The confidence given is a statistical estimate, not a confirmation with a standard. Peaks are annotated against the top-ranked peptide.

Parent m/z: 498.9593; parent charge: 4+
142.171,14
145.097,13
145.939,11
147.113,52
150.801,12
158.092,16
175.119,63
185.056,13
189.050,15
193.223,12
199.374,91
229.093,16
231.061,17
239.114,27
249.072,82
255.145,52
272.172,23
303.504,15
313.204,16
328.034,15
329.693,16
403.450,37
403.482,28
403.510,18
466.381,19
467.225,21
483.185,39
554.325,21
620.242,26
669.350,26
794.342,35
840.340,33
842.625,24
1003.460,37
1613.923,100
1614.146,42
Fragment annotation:
249.072: y2
239.114: b2
483.185: b4
620.242: b5
231.061: y2-H2O
Putative peptide: HTEDHVETHVENGSTADD (toss-up, 60%)
Measured neutral mass: 1991.808 Da

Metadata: The sample was taken from Schistosoma mansoni. Recorded for this sample: material: esophageal fragment; time: adult, 45 days after mouse infection. Peptides were produced with trypsin as the protease.